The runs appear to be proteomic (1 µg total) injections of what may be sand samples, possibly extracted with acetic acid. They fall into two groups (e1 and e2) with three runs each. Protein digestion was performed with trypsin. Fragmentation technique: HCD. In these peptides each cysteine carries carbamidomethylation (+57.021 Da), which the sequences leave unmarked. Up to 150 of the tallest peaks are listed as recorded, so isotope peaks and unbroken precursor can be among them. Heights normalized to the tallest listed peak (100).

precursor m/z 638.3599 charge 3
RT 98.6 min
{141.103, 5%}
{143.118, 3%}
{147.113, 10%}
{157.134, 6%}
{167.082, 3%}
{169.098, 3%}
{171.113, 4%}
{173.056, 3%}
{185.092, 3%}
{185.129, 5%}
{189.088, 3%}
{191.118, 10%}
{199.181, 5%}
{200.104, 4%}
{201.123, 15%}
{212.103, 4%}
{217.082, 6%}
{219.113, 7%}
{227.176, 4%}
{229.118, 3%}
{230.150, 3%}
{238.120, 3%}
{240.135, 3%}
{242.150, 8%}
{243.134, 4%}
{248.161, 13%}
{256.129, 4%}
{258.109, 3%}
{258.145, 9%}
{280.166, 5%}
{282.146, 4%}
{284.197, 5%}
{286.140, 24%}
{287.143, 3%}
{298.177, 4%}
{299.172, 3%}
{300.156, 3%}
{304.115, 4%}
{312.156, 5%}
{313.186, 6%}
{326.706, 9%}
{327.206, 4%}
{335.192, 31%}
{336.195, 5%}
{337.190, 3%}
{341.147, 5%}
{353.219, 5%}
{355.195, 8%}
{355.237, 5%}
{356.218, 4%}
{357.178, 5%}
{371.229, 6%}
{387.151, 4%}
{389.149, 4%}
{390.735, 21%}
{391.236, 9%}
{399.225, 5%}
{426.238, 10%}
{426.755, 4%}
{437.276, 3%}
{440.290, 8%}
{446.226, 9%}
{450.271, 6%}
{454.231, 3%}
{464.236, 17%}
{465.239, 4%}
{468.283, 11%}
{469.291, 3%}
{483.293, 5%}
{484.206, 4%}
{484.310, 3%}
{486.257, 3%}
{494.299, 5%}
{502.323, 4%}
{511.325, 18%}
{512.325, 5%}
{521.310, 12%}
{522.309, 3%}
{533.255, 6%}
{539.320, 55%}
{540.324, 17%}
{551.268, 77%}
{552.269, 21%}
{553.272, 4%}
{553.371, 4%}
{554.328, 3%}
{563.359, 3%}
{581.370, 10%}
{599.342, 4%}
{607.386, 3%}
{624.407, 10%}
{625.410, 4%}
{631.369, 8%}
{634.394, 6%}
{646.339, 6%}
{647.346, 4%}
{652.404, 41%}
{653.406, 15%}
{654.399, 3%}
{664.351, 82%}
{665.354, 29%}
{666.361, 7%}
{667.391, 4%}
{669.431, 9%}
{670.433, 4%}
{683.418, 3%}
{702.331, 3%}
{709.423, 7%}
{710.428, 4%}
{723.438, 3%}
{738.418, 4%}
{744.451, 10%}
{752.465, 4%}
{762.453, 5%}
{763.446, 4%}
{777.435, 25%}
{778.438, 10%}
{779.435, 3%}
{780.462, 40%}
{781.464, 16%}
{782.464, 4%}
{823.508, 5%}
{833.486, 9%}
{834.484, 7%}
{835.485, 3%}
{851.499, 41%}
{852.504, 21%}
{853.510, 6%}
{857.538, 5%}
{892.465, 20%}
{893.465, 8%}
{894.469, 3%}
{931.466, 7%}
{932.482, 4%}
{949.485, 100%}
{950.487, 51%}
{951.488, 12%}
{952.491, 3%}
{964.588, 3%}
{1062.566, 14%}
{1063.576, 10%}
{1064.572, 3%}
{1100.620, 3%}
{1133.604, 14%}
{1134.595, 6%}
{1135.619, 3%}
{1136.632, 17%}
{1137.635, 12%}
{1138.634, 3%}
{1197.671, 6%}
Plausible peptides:
#1 APSLGLIQALGDILSESTK (99%)
Formula: C84H145N21O29; Matched intensity: 82%; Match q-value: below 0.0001; Residues whose order the peaks leave open: A1-P2, L4-G5
What each peak is: a2 at 141.103 | int(LG-CO) at 143.118 | y1 at 147.113 | int(AL-CO) at 157.134 | int(PS-H2O) at 167.082 | b2 at 169.098 | int(LG) at 171.113 | int(GD) at 173.056 | int(PS) at 185.092 | int(AL) at 185.129 | int(ST) at 189.088 | int(LI-CO) at 199.181 | int(QA) at 200.104 | int(SL) at 201.123 | int(SE) at 217.082 | int(LI) at 227.176 | int(DI) at 229.118 | y2-H2O at 230.150 | b3-H2O at 238.120 | int(SLG-H2O) at 240.135 | int(IQ) at 242.150 | y2 at 248.161 | b3 at 256.129 | int(SLG) at 258.145 | int(PSL-H2O) at 280.166 | int(LGL) at 284.197 | int(LGD) at 286.140 | int(LGD) iso1 at 287.143 | int(PSL) at 298.177 | int(SES) at 304.115 | int(IQA) at 313.186 | y3 at 335.192 | y3 iso1 at 336.195 | int(PSLG) at 355.195 | int(LIQ) at 355.237 | int(ALGD) at 357.178 | int(SLGL) at 371.229 | int(LGDI) at 399.225 | b5 at 426.238 | y4-H2O at 446.226 | y4 at 464.236 | y4 iso1 at 465.239 | int(PSLGL) at 468.283 | a6 at 511.325 | a6 iso1 at 512.325 | b6-H2O at 521.310 | b6-H2O iso1 at 522.309 | y5-H2O at 533.255 | b6 at 539.320 | b6 iso1 at 540.324 | y5 at 551.268 | y5 iso1 at 552.269 | y5 iso2 at 553.272 | int(PSLGLI) at 581.370 | a7 at 624.407 | a7 iso1 at 625.410 | b7-H2O at 634.394 | y6-H2O at 646.339 | y6-H2O iso1 at 647.346 | b7 at 652.404 | b7 iso1 at 653.406 | y6 at 664.351 | y6 iso1 at 665.354 | y6 iso2 at 666.361 | a8 at 752.465 | b8-H2O at 762.453 | y7 at 777.435 | y7 iso1 at 778.438 | y7 iso2 at 779.435 | b8 at 780.462 | b8 iso1 at 781.464 | b8 iso2 at 782.464 | a9 at 823.508 | b9-H2O at 833.486 | b9-H2O iso1 at 834.484 | b9-H2O iso2 at 835.485 | b9 at 851.499 | b9 iso1 at 852.504 | b9 iso2 at 853.510 | y8 at 892.465 | y8 iso1 at 893.465 | y8 iso2 at 894.469 | y9-H2O at 931.466 | y9 at 949.485 | y9 iso1 at 950.487 | y9 iso2 at 951.488 | y9 iso3 at 952.491 | b10 at 964.588 | y10 at 1062.566 | y10 iso1 at 1063.576 | y10 iso2 at 1064.572 | y11 at 1133.604 | b12 at 1136.632 | b12 iso1 at 1137.635 | b12 iso2 at 1138.634